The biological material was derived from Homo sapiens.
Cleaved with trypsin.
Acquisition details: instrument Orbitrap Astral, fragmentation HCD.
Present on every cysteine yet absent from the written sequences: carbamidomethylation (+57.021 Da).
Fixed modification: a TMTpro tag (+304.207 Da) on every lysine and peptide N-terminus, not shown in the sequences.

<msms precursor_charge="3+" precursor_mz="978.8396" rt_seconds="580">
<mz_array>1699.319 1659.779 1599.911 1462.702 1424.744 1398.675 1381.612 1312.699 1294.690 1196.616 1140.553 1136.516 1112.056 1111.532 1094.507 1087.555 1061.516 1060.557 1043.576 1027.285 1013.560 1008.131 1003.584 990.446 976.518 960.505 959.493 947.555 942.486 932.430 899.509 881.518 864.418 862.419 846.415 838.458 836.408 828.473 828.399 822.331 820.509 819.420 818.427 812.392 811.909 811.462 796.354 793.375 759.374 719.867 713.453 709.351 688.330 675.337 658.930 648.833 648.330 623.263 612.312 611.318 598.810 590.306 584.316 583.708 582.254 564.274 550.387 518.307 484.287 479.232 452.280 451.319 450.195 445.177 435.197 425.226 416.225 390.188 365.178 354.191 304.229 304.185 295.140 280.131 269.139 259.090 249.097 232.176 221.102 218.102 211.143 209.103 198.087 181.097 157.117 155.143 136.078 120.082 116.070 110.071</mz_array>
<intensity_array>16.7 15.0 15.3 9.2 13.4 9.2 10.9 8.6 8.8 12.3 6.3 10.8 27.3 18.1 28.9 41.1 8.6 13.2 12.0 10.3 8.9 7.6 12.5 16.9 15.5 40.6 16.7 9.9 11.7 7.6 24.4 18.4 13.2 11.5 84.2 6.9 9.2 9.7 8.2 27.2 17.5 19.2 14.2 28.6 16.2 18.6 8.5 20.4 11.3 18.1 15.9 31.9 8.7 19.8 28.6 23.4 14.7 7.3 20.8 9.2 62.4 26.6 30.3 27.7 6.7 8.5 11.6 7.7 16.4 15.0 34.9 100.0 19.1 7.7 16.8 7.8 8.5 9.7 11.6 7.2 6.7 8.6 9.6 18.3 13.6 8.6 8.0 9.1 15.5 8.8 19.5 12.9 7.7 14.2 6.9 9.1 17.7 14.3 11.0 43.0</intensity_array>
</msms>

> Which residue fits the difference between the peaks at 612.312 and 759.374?
That is a gap of 147.062, so it matches phenylalanine (F) (residue mass 147.068).

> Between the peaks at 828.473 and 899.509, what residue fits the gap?
That is a gap of 71.036, so it matches alanine (A) (residue mass 71.037).

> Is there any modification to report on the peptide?
No.

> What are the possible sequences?
FCFSIQHAAAGQEGLNADYVK
Est. probability: 0.99

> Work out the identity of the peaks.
[(110.07, "imm H"), (120.08, "imm F"), (136.08, "imm Y"), (451.32, "y1"), (452.28, "b1"), (550.39, "y2"), (584.32, "a2"), (612.31, "b2"), (648.33, "b8++"), (675.34, "b9-NH3++"), (713.45, "y3"), (759.37, "b3"), (811.46, "y4-NH3"), (811.91, "b12++"), (828.40, "b4-H2O"), (828.47, "y4"), (846.42, "b4"), (881.52, "y5-H2O"), (899.51, "y5"), (959.49, "b5"), (1013.56, "y6"), (1087.56, "b6"), (1111.53, "b18++"), (1294.69, "y9-H2O"), (1312.70, "y9")]